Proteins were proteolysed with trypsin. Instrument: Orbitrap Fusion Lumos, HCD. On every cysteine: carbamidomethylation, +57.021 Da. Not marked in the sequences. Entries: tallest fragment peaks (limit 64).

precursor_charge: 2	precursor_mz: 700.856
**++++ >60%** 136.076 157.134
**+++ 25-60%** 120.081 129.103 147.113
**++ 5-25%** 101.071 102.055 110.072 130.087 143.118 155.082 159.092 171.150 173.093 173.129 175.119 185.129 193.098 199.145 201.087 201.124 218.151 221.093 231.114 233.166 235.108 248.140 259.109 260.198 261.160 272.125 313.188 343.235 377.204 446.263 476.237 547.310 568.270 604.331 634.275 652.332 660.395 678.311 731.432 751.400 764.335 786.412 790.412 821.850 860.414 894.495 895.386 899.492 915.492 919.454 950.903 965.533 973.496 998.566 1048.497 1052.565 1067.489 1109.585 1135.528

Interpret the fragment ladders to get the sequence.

Precursor neutral mass is 1399.697 Da (m/z 700.856, charge state 2+).

Reading from the C-terminal end, the y series starts at water plus a proton (19.018):
y1 147.113: +128.095 = K
y2 260.198: +113.085 = L/I
y? 446.263: +186.065 = a mass that would fit W, or A + D, or E + G
y? 547.310: +101.047 = T
y? 660.395: +113.085 = L/I
y? 731.432: +71.037 = A
y? 894.495: +163.063 = Y
y? 965.533: +71.038 = A
y? 1052.565: +87.032 = S
y? 1109.585: +57.020 = G
Beyond the last y ion, up to the whole peptide (MH+): 291.12 = a mass that would fit Q + Y

Reading, N- to C-terminus: [gap 291.12]GSAYALT[gap 186.065]LK (unresolved stretches are given as masses). Each L may be isoleucine.

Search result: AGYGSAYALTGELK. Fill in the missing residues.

The gap of 291.12 is AGY, calculated 291.122.
The gap of 186.065 is GE, calculated 186.064.
The peptide's calculated mass is 1399.698 Da.

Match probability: 99%
What each peak is: 101.071 a(2)+; 102.055 E immonium; 129.103 y(1)-H2O+; 130.087 y(1)-NH3+; 136.076 Y immonium; 147.113 y(1)+; 260.198 y(2)+; 446.263 y(4)+; 547.310 y(5)+; 660.395 y(6)+; 731.432 y(7)+; 894.495 y(8)+; 965.533 y(9)+; 1052.565 y(10)+; 1109.585 y(11)+